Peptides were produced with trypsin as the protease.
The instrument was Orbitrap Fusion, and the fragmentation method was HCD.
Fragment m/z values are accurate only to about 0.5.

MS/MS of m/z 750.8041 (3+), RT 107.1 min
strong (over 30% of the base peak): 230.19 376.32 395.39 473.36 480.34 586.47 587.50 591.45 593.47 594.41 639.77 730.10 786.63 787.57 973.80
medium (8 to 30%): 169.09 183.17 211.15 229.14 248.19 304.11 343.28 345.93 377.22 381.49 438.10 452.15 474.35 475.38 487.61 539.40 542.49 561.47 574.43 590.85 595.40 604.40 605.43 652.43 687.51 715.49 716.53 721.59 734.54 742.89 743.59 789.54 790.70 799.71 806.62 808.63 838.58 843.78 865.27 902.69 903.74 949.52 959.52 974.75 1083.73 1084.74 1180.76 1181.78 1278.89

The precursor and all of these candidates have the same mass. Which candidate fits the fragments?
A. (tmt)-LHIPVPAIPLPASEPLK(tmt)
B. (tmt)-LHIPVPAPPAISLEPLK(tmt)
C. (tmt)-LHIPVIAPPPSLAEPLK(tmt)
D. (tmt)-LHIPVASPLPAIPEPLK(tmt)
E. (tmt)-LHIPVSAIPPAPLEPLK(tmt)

Result: C, (tmt)-LHIPVIAPPPSLAEPLK(tmt). Count of matched b and y ions: 13 for A, 9 for B, 19 for C, 11 for D and 13 for E.

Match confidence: firm, 98%
Ions assigned:
376.32 y1
586.47 y3
715.49 y4
786.63 y5
1083.73 y8
542.49 y8++
1180.76 y9
590.85 y9++
639.77 y10++
343.28 b1
480.34 b2
593.47 b3
345.93 b4++
789.54 b5
395.39 b5++
902.69 b6
452.15 b6++
973.80 b7
487.61 b7++
377.22 y1 13C
594.41 b3 13C
790.70 b5 13C
903.74 b6 13C
974.75 b7 13C
1084.74 y8 13C